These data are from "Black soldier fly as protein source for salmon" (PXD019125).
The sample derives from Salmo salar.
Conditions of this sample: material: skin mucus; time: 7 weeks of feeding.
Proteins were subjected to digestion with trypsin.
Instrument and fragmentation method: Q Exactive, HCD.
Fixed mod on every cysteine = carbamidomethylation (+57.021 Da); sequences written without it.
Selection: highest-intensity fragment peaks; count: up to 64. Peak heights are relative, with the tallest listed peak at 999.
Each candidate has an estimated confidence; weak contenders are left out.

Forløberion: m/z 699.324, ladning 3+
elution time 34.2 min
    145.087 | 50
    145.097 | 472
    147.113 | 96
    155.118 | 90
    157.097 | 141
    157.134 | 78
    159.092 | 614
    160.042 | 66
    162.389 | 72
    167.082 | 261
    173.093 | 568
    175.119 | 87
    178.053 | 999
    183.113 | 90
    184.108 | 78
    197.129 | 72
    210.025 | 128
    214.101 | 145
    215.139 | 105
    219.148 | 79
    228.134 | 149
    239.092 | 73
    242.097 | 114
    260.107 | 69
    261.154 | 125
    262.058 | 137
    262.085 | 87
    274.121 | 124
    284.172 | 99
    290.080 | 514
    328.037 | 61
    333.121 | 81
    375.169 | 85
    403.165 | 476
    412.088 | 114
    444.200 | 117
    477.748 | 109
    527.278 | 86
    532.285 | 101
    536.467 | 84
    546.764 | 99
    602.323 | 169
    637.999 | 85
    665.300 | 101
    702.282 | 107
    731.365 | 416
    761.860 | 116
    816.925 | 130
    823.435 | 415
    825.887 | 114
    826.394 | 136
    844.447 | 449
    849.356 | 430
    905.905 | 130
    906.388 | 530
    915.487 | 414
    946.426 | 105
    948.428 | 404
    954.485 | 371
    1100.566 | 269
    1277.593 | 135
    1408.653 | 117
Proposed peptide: TAICEIMNSKVFEECHK
ID confidence: confident
Not ruled out: none found
Modifications: only the fixed ones
Matched intensity: 28%
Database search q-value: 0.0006
Source protein: Intestinal mucin-like protein (LOC106591145, A0ABM3CIE7)
Position in protein: 506-522
Fragment matches:
    145.087 | 50 "none"
    145.097 | 472 "a2"
    147.113 | 96 "y1"
    155.118 | 90 "none"
    157.097 | 141 "none"
    157.134 | 78 "none"
    159.092 | 614 "none"
    160.042 | 66 "none"
    162.389 | 72 "none"
    167.082 | 261 "none"
    173.093 | 568 "b2"
    175.119 | 87 "none"
    178.053 | 999 "none"
    183.113 | 90 "none"
    184.108 | 78 "none"
    197.129 | 72 "none"
    210.025 | 128 "none"
    214.101 | 145 "none"
    215.139 | 105 "none"
    219.148 | 79 "none"
    228.134 | 149 "none"
    239.092 | 73 "none"
    242.097 | 114 "none"
    260.107 | 69 "none"
    261.154 | 125 "none"
    262.058 | 137 "none"
    262.085 | 87 "none"
    274.121 | 124 "none"
    284.172 | 99 "y2"
    290.080 | 514 "none"
    328.037 | 61 "none"
    333.121 | 81 "MNS internal"
    375.169 | 85 "none"
    403.165 | 476 "ICE internal"
    412.088 | 114 "none"
    444.200 | 117 "y3"
    477.748 | 109 "none"
    527.278 | 86 "none"
    532.285 | 101 "none"
    536.467 | 84 "none"
    546.764 | 99 "none"
    602.323 | 169 "none"
    637.999 | 85 "none"
    665.300 | 101 "none"
    702.282 | 107 "y5"
    731.365 | 416 "none"
    761.860 | 116 "none"
    816.925 | 130 "none"
    823.435 | 415 "none"
    825.887 | 114 "y13(2+)"
    826.394 | 136 "y13(2+) M+1"
    844.447 | 449 "none"
    849.356 | 430 "y6"
    905.905 | 130 "y14(2+)"
    906.388 | 530 "none"
    915.487 | 414 "none"
    946.426 | 105 "none"
    948.428 | 404 "y7"
    954.485 | 371 "none"
    1100.566 | 269 "none"
    1277.593 | 135 "y10"
    1408.653 | 117 "y11"